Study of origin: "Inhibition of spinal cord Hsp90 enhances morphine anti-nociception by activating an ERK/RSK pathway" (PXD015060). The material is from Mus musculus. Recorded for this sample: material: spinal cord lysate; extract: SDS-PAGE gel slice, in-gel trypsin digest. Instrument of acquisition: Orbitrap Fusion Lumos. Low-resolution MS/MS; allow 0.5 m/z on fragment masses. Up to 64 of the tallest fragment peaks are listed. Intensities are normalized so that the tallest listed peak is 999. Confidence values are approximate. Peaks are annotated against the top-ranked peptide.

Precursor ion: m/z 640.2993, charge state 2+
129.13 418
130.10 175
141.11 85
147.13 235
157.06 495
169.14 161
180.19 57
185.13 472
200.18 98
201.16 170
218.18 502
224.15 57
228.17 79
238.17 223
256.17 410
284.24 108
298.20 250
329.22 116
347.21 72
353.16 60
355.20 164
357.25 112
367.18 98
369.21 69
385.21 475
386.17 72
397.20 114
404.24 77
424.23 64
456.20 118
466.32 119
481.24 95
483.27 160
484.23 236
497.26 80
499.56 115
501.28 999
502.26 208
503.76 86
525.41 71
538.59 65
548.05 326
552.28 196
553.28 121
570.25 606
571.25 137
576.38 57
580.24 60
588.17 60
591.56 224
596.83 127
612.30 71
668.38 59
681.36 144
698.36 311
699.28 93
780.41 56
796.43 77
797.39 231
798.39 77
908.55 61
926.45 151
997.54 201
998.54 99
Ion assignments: y1-H2O 129.13, y1 147.13, a2 157.06, b2 185.13, y2-H2O 200.18, y2-NH3 201.16, y2 218.18, a3 228.17, b3-H2O 238.17, b3 256.17, y3-H2O 329.22, y3 347.21, a4 357.25, b4-H2O 367.18, b4 385.21, y4 404.24, a5 456.20, b5-H2O 466.32, b5 484.23, y5 501.28, y5 M+1 502.26, y11-H3PO4++ or y10++ 548.05, y6-H3PO4 570.25, y6-H3PO4 M+1 571.25, prec-H3PO4++ 591.56, y11++ 596.83, b6 612.30, y6 668.38, b7-H3PO4 681.36, y7-H3PO4 698.36, y7-H3PO4 M+1 699.28, y7 796.43, y8-H3PO4 797.39, y8-H3PO4 M+1 798.39, y9-H3PO4 926.45, y10-H3PO4 997.54, y10-H3PO4 M+1 998.54
Sequence: SPAEVKS(ph)PGEAK 99%
Formula: C51H87N14O22P; Theoretical neutral mass: 1278.5857 Da; Precursor error: -1.3 ppm; Intensity explained: 76%; Bond coverage: 11 of 11; Observed mass: 1278.584 Da; Stretches of unproven order: none